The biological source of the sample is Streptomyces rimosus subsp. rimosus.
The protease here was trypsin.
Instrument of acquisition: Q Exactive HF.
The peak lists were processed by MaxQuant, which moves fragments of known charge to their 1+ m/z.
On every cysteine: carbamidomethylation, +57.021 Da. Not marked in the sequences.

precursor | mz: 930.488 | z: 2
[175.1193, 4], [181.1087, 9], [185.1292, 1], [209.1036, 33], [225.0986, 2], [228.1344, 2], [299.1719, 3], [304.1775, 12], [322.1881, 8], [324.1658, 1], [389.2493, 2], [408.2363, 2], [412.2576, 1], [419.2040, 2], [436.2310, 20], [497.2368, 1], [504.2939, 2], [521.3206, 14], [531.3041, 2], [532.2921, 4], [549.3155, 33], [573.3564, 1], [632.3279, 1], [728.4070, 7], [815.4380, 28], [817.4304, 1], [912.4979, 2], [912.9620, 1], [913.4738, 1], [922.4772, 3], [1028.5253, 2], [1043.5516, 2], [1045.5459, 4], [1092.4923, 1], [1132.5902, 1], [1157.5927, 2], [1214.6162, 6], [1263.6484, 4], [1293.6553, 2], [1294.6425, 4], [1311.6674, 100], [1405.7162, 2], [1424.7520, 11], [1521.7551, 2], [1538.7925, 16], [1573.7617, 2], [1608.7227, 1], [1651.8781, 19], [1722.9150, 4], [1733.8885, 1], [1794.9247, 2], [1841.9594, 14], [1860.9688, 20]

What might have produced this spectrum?
#1 HALNLPGNLDSPGGQLTR: 99%

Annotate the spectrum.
{"175.1193": "y1", "181.1087": "a2", "185.1292": "int AL", "209.1036": "b2", "228.1344": "int LN", "299.1719": "int ALN", "304.1775": "b3-H2O", "322.1881": "b3", "389.2493": "y3", "408.2363": "a4", "412.2576": "int ALNL", "419.2040": "b4-NH3", "436.2310": "b4", "497.2368": "int PGNLD", "521.3206": "a5", "531.3041": "b5-H2O", "532.2921": "b5-NH3", "549.3155": "b5", "728.4070": "y7", "815.4380": "y8", "817.4304": "b8", "912.4979": "b9-H2O", "1028.5253": "b10-NH3", "1043.5516": "y10", "1045.5459": "b10", "1157.5927": "y11", "1214.6162": "y12", "1293.6553": "y13-H2O", "1294.6425": "y13-NH3", "1311.6674": "y13", "1424.7520": "y14", "1521.7551": "y15-NH3", "1538.7925": "y15", "1651.8781": "y16", "1722.9150": "y17"}

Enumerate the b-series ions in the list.
b2, b3, b4, b5, b8 and b10.

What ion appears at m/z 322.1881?
That's b3 at m/z 322.1881, in other words the first 3 residues (HAL), charge 1+.